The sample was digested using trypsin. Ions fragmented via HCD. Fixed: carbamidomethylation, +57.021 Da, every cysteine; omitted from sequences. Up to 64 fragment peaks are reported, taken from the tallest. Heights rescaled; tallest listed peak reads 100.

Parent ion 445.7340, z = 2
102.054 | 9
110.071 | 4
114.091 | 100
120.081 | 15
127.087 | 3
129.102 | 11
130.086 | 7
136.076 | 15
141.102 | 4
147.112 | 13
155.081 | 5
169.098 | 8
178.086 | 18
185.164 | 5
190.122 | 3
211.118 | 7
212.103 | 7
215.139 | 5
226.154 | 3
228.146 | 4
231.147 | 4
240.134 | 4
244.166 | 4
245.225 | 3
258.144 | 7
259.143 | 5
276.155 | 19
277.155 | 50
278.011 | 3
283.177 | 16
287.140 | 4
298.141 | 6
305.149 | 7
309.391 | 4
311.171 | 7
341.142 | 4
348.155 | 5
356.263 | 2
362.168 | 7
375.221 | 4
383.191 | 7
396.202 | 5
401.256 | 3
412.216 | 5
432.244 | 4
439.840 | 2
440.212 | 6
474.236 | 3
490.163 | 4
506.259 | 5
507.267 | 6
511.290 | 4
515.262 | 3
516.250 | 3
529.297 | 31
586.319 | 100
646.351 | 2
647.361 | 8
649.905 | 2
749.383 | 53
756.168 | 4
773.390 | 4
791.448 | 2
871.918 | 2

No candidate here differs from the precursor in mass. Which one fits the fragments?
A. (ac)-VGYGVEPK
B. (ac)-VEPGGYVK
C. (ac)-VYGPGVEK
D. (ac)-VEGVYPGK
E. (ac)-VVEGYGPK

Answer: C

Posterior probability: 99%
Peak labels:
mz,ion
147.112,y1
276.155,y2
375.221,y3
432.244,y4
529.297,y5
586.319,y6
749.383,y7
305.149,b2
362.168,b3
129.102,y1-H2O
130.086,y1-NH3
258.144,y2-H2O
511.290,y5-H2O
287.140,b2-H2O
114.091,a1
277.155,a2
127.087,GP-CO internal
155.081,GP internal
212.103,GPG internal
311.171,GPGV internal
383.191,PGVE internal
102.054,immonium E
136.076,immonium Y